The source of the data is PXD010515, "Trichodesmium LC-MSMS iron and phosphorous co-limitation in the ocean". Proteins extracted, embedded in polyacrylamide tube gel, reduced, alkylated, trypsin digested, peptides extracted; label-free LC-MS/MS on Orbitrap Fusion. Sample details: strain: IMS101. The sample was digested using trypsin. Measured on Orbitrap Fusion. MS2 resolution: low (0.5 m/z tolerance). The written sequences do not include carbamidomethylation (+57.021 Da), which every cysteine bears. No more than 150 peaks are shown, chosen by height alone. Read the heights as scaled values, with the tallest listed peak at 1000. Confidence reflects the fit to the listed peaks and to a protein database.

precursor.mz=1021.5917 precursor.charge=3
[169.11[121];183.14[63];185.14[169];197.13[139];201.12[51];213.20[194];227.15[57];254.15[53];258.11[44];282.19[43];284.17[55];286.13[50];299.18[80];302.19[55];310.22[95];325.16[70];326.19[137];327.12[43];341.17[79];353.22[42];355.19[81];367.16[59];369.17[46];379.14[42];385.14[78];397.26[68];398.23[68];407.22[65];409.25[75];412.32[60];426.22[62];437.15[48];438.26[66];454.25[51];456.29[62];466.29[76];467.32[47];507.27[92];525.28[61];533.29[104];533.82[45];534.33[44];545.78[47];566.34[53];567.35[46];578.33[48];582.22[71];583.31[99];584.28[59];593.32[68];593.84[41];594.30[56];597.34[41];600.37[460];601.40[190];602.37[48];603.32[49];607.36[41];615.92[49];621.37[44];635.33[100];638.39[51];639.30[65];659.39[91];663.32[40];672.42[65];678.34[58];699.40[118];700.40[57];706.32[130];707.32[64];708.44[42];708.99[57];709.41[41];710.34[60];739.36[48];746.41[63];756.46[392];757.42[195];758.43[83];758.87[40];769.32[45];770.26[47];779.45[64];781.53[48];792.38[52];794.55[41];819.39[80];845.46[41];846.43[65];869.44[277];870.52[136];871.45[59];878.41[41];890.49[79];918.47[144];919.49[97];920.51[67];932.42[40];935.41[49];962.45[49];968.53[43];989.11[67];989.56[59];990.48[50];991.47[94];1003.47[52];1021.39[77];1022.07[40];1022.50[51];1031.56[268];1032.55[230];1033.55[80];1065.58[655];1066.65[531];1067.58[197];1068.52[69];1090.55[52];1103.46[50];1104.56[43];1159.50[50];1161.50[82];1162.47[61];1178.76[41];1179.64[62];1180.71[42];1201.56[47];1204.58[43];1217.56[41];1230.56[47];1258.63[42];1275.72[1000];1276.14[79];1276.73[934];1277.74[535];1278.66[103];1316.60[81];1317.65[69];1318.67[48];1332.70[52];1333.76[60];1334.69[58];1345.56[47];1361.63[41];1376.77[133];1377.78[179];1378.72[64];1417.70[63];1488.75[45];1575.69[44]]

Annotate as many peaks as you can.
600.37 (y5), 699.40 (y6 +V), 756.46 (y7 +G), 869.44 (y8 +I), 968.53 (y9 +V), 1065.58 (y10 +P), 533.29 (y10^2), 1178.76 (y11 +L), 1275.72 (y12 +P), 1376.77 (y13 +T), 1333.76 (y28^2), 213.20 (b2 +VI), 326.19 (b3 +I), 397.26 (b4 +A), 454.25 (b5 +G), 525.28 (b6 +A), 639.30 (b8 +GG), 710.34 (b9 +A), 918.47 (b11 +AH), 1031.56 (b12 +L), 1316.60 (b15 +PGM), 258.11 (y2-H2O), 583.31 (y5-NH3), 739.36 (y7-NH3), 507.27 (b6-H2O), 621.37 (b8-H2O), 185.14 (a2), 601.40 (y5 13C), 700.40 (y6 13C), 757.42 (y7 13C), 870.52 (y8 13C), 919.49 (b11 13C), 1066.65 (y10 13C), 1317.65 (b15 13C)

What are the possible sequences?
VIIAGAGGAAHLPGMVASLTPLPVIGVPVQTR
Chance of being right: 99%
Lower-ranked matches: -

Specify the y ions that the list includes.
y5, y6, y7, y8, y9, y10, y11, y12, y13 and y28.

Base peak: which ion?
m/z 1275.72 = y12; the last 12 residues (PLPVIGVPVQTR), charge 1+.